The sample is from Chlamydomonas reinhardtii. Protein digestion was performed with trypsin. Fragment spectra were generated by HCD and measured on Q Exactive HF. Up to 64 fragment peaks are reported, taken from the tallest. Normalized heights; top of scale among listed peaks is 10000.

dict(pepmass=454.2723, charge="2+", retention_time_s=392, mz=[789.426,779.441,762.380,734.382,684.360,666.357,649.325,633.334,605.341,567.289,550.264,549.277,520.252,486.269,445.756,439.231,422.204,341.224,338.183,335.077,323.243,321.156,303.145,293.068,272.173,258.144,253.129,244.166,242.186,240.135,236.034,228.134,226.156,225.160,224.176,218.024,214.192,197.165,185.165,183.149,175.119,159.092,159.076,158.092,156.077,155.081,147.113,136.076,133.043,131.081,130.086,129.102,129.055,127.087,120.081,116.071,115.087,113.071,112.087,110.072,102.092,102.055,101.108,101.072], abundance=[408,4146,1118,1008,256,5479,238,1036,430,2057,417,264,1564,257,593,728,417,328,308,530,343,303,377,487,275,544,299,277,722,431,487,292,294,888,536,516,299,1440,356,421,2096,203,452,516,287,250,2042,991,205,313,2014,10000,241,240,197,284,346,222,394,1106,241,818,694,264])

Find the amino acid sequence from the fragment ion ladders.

The uncharged mass of the precursor at m/z 454.2723 (2+) is 906.530 Da.

Reading the y ions from the C-terminus, with water plus a proton (19.018) as the start:
y1 175.119: +156.101 = R
y2 338.183: +163.064 = Y
y3 439.231: +101.048 = T
y4 567.289: +128.058 = Q
y5 666.357: +99.068 = V
y6 779.441: +113.084 = L/I
Remaining mass between the last y ion and MH+: 128.10 = K

The assignment is KLVQTYR, and calculation gives its mass as 906.529 Da. Note that the steps do not separate L from I.

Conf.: secure, 99%
Fragment ions: [(101.072, "imm(Q)"), (101.108, "a1"), (112.087, "imm(R-NH3)"), (136.076, "imm(Y)"), (158.092, "y1-NH3"), (175.119, "y1"), (214.192, "a2"), (224.176, "b2-H2O"), (225.160, "b2-NH3"), (226.156, "b4-H2O(2+)"), (228.134, "int. VQ"), (242.186, "b2"), (321.156, "y2-NH3"), (323.243, "b3-H2O"), (338.183, "y2"), (422.204, "y3-NH3"), (439.231, "y3"), (445.756, "p-NH3(2+)"), (549.277, "y4-H2O"), (550.264, "y4-NH3"), (567.289, "y4"), (649.325, "y5-NH3"), (666.357, "y5"), (779.441, "y6")]